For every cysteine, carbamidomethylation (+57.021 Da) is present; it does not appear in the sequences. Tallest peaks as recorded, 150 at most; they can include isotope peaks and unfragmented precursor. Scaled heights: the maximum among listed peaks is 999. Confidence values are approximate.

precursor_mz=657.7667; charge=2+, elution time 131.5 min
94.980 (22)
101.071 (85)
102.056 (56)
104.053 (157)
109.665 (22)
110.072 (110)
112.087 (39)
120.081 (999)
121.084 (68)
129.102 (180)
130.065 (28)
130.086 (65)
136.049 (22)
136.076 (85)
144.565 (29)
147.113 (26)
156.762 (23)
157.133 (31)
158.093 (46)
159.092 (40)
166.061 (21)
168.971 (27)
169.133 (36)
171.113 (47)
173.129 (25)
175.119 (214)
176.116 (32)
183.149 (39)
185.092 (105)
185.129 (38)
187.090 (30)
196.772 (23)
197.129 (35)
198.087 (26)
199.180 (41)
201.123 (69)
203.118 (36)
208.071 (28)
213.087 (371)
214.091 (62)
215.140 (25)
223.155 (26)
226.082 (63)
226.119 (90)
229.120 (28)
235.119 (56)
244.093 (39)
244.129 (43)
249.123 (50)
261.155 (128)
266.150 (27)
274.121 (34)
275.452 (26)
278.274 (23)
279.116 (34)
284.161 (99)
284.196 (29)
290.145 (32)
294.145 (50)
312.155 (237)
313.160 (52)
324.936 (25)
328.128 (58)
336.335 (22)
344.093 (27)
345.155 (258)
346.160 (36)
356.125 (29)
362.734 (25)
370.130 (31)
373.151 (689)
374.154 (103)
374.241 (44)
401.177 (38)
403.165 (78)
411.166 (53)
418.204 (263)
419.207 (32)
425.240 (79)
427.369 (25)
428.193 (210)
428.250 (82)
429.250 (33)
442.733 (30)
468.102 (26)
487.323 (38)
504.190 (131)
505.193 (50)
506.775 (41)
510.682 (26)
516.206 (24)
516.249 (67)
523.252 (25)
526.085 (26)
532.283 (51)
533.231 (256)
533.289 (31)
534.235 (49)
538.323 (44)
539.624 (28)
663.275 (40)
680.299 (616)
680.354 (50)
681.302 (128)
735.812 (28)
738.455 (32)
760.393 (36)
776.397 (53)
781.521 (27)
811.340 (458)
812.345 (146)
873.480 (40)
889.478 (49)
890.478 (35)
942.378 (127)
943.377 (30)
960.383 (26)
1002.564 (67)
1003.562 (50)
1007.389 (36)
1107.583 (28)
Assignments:
* 175.119 = y1 +R
* 290.145 = y2 +D
* 418.204 = y3 +Q
* 533.231 = y4 +D
* 680.299 = y5 +F
* 811.340 = y6 +M
* 942.378 = y7 +M
* 226.082 = b2 +[-17.0265]-QN
* 373.151 = b3 +F
* 504.190 = b4 +M
* 158.093 = y1-NH3
* 401.177 = y3-NH3
* 516.206 = y4-NH3
* 663.275 = y5-NH3
* 208.071 = b2-H2O
* 356.125 = b3-NH3
* 198.087 = a2
* 345.155 = a3
* 244.093 = internal DQ
* 279.116 = internal FM
* 101.071 = Imm-Q
* 104.053 = Imm-M
* 112.087 = Imm-R-NH3
* 120.081 = Imm-F
* 121.084 = Imm-F isotope
* 346.160 = a3 isotope
* 374.154 = b3 isotope
* 419.207 = y3 isotope
* 505.193 = b4 isotope
* 534.235 = y4 isotope
* 681.302 = y5 isotope
* 812.345 = y6 isotope
* 943.377 = y7 isotope
Best candidate: [-17.0265]-QNFMMFDQDR
Chance of being right: 99%
Calculated monoisotopic mass: 1313.5169 Da
Backbone bonds with an ion: 8 of 9
Source protein: Grancalcin (gca, A0A8P4KTW0)
Residues: 155-164
Measured neutral mass: 1313.519 Da
Order not shown by the fragments: Q1-N2

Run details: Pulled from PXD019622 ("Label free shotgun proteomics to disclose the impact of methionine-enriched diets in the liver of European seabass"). Sample organism: Dicentrarchus labrax. Sample details: material: liver; time: 85 days of feeding. Digestion enzyme: trypsin. Instrument = Q Exactive.